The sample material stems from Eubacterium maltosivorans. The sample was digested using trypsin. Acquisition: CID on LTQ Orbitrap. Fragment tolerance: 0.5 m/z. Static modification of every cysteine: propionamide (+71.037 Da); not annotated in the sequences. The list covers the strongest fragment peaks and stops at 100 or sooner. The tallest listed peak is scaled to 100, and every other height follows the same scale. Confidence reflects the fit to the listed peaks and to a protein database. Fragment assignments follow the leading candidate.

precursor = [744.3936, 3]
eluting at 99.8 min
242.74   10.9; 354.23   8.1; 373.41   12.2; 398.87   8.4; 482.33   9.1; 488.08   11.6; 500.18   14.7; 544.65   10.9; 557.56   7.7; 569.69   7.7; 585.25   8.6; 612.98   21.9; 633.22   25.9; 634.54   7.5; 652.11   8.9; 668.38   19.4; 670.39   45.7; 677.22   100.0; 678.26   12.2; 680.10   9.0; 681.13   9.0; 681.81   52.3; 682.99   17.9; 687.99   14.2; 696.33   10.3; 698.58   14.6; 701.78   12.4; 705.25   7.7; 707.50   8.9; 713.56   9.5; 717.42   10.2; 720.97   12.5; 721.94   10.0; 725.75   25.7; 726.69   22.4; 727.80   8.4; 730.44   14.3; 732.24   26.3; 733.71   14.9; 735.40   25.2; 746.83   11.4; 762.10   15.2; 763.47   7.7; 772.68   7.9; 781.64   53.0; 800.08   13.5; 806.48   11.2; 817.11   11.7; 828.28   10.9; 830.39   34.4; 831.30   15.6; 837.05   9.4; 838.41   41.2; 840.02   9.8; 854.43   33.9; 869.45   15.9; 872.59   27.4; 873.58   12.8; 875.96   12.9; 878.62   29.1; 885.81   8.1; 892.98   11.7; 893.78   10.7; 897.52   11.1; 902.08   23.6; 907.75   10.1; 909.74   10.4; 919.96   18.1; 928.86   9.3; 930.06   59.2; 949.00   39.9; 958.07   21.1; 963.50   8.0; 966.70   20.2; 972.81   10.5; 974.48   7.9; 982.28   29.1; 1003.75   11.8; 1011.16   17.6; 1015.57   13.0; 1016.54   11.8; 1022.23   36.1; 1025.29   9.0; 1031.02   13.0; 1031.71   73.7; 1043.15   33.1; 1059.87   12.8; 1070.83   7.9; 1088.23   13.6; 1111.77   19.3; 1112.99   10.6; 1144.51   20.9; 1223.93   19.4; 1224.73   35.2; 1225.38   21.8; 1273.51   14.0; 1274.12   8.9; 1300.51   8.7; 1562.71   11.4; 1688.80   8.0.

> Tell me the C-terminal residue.
It is lysine (K).

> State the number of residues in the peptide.
Its length is 19 residues.

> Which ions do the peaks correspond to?
y3 at 373.41, y4 at 488.08, y9^2 at 544.65, y5-H2O at 585.25, b6 at 670.39, y17^3 at 687.99, b12^2 at 701.78, y18^3 at 720.97, y13^2 at 781.64, y7 at 830.39, y7 M+1 at 831.30, y14^2 at 838.41, b15^2 at 872.59, y15^2 at 902.08, b16^2 at 930.06, y16^2 at 966.70, b9 at 1015.57, y17^2 at 1031.02, b18^2 at 1043.15, b10 at 1144.51, b11 at 1273.51

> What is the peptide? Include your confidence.
AVEEKLPTFEEKNIDDILK, 0.99

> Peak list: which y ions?
y3, y4, y7, y9, y13, y14, y15, y16, y17 and y18.

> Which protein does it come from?
phosphoenolpyruvate--glycerone phosphotransferase (dhaL, A0A4P9C736), residues 48 to 66.